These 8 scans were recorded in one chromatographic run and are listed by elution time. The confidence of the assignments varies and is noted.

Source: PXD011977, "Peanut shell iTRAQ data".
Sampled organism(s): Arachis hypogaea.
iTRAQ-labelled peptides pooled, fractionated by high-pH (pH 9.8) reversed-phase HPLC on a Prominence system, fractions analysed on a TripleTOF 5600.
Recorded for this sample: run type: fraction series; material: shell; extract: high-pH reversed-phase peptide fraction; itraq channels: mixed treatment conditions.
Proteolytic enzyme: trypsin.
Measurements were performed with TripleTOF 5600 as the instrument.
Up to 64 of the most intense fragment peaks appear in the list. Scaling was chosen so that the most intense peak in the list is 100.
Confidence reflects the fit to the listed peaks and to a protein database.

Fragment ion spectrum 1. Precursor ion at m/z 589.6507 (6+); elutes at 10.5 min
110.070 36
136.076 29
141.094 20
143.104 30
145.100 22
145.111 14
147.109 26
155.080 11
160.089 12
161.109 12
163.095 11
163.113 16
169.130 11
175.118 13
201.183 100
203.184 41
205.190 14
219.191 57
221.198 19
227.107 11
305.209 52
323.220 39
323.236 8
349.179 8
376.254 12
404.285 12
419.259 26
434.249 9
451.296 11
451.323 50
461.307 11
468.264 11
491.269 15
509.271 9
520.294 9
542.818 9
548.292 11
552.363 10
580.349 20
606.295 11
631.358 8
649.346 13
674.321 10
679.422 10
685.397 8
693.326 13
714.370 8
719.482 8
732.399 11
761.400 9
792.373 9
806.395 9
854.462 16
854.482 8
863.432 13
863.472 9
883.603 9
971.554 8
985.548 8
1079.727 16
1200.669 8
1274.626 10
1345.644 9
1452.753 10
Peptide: (+304.21)-NEEDK(+304.21)ETLQADGDAAEEPVK(+304.21)K(+304.21)
Confidence in the match: fairly confident
Source protein: Nop domain-containing protein (Ahy_A03g016320, A0A445E2V1)
Protein positions: 479-499
Matched peaks: b1 (419.259), y1 (451.323), a2 (520.294), b2 (548.292), a3 (649.346), b4 (792.373), y2 (883.603), y4 (1079.727)

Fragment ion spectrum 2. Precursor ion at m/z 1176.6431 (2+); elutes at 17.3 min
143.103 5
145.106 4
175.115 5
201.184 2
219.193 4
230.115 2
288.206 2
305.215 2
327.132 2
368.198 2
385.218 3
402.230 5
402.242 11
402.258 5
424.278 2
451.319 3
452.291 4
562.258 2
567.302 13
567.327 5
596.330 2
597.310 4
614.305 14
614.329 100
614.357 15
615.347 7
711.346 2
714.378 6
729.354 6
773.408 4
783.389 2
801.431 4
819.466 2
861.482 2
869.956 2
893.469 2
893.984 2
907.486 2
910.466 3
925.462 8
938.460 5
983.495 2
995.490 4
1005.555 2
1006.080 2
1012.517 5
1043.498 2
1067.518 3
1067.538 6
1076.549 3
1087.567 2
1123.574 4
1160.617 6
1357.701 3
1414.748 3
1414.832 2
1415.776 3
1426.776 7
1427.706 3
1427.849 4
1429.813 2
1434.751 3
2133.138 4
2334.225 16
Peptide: (+304.21)-FDFSHGK(+304.21)PVDPDNLR
Confidence in the match: confident
Matched peaks: y1 (175.115), y2 (288.206), y3-NH3 (385.218), y3 (402.242), a1 (424.278), b2 (567.302), y5-NH3 (597.310), y5 (614.329), y6-H2O (711.346), b3 (714.378), y6 (729.354), b4-H2O (783.389), b10++ (869.956), y13++ (893.469), a5 (910.466), y8 (925.462), b5 (938.460), b6 (995.490)

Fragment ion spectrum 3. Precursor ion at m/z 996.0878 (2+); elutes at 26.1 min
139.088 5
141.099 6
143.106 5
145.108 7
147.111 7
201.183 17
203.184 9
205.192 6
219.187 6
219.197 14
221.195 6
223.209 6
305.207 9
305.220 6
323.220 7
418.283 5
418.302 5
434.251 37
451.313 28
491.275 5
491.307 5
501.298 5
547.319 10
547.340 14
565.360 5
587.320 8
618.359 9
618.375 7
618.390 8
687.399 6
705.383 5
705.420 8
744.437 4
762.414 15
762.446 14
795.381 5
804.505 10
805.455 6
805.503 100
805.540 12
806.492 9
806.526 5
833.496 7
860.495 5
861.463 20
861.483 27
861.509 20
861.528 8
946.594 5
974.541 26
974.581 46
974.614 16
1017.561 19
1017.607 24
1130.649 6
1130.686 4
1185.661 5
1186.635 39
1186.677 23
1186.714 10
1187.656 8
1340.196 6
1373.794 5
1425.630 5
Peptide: (+304.21)-EIASGVIPDPGSLK(+304.21)
Confidence in the match: confident
Source protein: Water stress and hypersensitive response domain-containing protein (Ahy_A04g018088, A0A445DCU0)
Protein positions: 97-110
Matched peaks: b1 (434.251), y1 (451.313), b2 (547.340), b3 (618.375), y11++ (687.399), b4 (705.420), y5 (805.503), b6 (861.509), b7 (974.581), y7 (1017.607), y8 (1130.686), b9 (1186.677), y11 (1373.794)

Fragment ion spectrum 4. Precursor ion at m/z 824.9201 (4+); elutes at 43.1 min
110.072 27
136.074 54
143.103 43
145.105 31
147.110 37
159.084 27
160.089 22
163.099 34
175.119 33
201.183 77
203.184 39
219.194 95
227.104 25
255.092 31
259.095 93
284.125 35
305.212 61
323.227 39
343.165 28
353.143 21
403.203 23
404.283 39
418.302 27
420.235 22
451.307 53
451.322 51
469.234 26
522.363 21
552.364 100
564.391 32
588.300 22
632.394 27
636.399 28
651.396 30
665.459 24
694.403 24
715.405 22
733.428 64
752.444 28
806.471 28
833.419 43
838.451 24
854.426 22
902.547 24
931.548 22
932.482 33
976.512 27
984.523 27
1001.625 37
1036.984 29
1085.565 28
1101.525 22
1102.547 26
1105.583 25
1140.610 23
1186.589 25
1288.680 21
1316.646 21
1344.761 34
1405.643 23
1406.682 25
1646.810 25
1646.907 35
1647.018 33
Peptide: (+304.21)-GAGDDLVC(+57.02)WQPHDFVAEPEGFLTK(+304.21)
Confidence in the match: fairly confident
Source protein: Trehalase (Ahy_A04g017367, A0A445DAU2)
Protein positions: 111-134
Matched peaks: imm. H (110.072), whole tag (305.212), y1 (451.322), y2 (552.364), y3 (665.459), b6 (833.419), b7 (932.482), b16++ (1036.984), b17++ (1101.525), b10 (1406.682)

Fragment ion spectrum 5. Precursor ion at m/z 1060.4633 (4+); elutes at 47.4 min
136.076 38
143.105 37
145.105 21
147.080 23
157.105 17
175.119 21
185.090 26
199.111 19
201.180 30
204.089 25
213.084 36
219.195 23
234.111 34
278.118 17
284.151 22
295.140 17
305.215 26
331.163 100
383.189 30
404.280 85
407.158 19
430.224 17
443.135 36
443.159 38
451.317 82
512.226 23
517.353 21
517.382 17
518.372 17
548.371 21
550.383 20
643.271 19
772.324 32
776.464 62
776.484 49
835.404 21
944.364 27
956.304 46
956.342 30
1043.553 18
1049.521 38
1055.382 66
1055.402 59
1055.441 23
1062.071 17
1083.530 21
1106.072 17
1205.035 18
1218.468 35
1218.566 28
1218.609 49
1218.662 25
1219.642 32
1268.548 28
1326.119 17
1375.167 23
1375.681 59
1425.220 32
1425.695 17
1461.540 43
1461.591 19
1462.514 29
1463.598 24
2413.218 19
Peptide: (+42.01)-MEEEEHEVYGGEIPDVAEMEGDVDMSAPDDDPEVK(+304.21)
Confidence in the match: tentative
Matched peaks: imm. Y (136.076), whole tag (305.215), internal YGGE (407.158), y1 (451.317), y2 (550.383), y4 (776.484), b7 (956.342), b8 (1055.402), b9 (1218.468), y8 (1218.609), b12 (1461.540)

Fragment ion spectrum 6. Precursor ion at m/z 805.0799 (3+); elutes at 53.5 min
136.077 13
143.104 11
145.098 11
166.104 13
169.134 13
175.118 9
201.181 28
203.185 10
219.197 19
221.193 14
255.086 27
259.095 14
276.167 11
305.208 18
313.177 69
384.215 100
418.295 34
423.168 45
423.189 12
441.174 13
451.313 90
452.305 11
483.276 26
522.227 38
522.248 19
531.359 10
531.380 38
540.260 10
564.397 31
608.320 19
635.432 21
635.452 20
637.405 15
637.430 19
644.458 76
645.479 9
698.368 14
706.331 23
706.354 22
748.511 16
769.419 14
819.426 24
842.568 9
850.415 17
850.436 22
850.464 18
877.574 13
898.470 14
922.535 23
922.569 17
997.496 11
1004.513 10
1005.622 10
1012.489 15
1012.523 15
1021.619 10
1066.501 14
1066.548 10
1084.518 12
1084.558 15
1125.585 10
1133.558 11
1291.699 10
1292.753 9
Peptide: (+304.21)-SESLEFSPVENAIGMIETR
Confidence in the match: fairly confident
Matched peaks: y1 (175.118), y2 (276.167), b3 (608.320), y6 (706.354), y7 (819.426), b5 (850.436), b6 (997.496), y9 (1004.513), b7-H2O (1066.548), b7 (1084.558), y10 (1133.558)

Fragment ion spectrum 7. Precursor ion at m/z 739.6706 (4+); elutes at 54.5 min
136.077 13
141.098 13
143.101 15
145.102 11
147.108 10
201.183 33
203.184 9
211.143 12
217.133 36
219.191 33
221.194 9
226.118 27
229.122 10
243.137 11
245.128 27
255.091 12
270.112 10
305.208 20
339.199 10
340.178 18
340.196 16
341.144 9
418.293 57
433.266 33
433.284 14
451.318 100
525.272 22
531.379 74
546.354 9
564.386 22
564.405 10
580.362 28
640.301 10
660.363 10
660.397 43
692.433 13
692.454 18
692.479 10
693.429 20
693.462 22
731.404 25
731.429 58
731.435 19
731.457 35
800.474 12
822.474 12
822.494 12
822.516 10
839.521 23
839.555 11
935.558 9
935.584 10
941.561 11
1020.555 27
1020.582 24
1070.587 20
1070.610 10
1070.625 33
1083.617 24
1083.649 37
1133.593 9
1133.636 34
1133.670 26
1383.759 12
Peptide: (+304.21)-QLNAPLEVVDPQIADIIELEK(+304.21)
Confidence in the match: confident
Source protein: Serine hydroxymethyltransferase (Ahy_A03g011220, A0A445DQ57)
Protein positions: 51-71
Matched peaks: internal PQI (339.199), internal DPQ (341.144), b1 (433.266), y1 (451.318), b2 (546.354), y2 (580.362), b3 (660.397), b4 (731.435), y4 (822.494), y5 (935.584), b6 (941.561), b7 (1070.610), b10 (1383.759)

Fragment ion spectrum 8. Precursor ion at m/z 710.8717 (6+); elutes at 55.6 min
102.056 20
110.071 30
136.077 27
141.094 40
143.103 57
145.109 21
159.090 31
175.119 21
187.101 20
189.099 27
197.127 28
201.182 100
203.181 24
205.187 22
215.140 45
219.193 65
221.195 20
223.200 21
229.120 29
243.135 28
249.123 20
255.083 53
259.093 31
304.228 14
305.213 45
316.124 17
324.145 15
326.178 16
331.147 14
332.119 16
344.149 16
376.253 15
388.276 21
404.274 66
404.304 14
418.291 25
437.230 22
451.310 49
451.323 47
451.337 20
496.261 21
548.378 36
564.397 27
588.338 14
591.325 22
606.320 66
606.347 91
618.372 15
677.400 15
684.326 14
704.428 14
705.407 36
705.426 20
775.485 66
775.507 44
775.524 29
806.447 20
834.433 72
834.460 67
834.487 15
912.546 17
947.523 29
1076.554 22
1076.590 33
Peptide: (+304.21)-VSDVELEFLTESDK(+304.21)IDDEAAM(+15.99)SLWHPNLK(+304.21)
Confidence in the match: fairly confident
Source protein: fructokinase (Ahy_B08g094306, A0A444Y8R8)
Protein positions: 205-233
Matched peaks: imm. E (102.056), imm. H (110.071), imm. W (159.090), whole tag (305.213), internal DVE (344.149), b1 (404.274), internal LWH (437.230), y1 (451.323), y2 (564.397), b3-H2O (588.338), b3 (606.347), b4 (705.407), y4 (775.507), b5 (834.460), y5 (912.546), b6 (947.523), b7 (1076.590)